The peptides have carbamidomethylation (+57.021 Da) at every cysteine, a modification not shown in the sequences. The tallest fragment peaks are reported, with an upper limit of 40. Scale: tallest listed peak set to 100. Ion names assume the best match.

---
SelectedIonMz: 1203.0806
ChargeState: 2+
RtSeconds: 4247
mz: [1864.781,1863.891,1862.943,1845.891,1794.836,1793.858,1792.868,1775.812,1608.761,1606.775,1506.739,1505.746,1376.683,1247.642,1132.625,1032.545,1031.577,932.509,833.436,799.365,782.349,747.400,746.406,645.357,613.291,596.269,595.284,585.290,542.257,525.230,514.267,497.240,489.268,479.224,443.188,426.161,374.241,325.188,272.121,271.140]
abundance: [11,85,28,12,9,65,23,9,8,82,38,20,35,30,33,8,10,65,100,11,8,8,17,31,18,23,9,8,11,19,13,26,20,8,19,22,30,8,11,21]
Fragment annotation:
374.24 y4
489.27 y5 +D
645.36 y7 +GV
746.41 y8 +T
833.44 y9 +S
932.51 y10 +V
1031.58 y11 +V
1132.63 y12 +T
1247.64 y13 +D
1376.68 y14 +E
1505.75 y15 +E
1606.78 y16 +T
1792.87 y17 +W
1863.89 y18 +A
272.12 b3 +DGV
443.19 b5 +NG
542.26 b6 +V
613.29 b7 +A
799.37 b8 +W
1775.81 y17-NH3
1845.89 y18-H2O
426.16 b5-NH3
525.23 b6-NH3
595.28 b7-H2O
596.27 b7-NH3
782.35 b8-NH3
271.14 internal GVN
ID: DGVNGVAWTEEDTVVSTGVDGAVK
Assignment confidence: high
Competing matches: none in contention
Chemical formula: C102H161N27O40
Precursor error: +3.0 ppm
Share of listed intensity explained: 77%
Protein match: Anaphase-promoting complex subunit 4-like WD40 domain-containing protein (SMACR_06119, A0A8S8ZWC2)
Residues: 584-607

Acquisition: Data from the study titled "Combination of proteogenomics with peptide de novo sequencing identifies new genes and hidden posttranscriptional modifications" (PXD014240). The biological material was derived from Sordaria macrospora. Recorded for this sample: strain: R19027 (wild type); genotype: wild type; genome: PRJNA391581; material: mycelium; time: 7 days; medium: BMM liquid medium; method: trypsin digestion, pH 8. The enzyme used for digestion was trypsin.